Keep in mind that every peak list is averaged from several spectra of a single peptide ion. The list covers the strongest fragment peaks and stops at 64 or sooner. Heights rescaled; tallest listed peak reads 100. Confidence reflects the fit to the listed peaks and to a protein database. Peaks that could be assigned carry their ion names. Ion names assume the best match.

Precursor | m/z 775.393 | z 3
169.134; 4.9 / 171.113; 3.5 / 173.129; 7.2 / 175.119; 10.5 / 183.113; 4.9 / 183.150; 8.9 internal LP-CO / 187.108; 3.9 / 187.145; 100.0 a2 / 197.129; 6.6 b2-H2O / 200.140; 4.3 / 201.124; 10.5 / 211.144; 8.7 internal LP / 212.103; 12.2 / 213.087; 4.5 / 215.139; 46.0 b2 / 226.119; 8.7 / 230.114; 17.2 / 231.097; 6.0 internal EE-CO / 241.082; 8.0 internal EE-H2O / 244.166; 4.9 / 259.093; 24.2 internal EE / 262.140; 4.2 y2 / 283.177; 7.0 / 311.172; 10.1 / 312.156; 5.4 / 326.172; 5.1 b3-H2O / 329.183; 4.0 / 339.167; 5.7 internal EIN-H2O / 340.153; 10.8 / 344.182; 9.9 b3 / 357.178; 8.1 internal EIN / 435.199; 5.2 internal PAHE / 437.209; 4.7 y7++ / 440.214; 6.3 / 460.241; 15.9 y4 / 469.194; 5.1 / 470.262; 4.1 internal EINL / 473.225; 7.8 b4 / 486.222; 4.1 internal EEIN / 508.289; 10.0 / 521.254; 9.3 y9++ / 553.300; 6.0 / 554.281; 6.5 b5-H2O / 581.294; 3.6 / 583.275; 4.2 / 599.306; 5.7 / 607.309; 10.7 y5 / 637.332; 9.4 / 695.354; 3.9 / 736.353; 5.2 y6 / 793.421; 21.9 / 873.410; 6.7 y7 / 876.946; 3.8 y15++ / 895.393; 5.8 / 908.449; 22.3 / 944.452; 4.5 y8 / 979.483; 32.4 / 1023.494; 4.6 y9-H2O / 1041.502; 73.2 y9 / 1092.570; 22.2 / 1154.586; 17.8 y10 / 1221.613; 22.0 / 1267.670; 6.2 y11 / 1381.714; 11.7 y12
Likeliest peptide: TLEEVEEINLLPAHEFPTDK 99%
Mods: none
Monoisotopic mass: 2323.1584 Da
Share of listed intensity explained: 58%
Bonds covered: 14 of 19

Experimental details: The material is from Escherichia coli. Peptides were fragmented with HCD.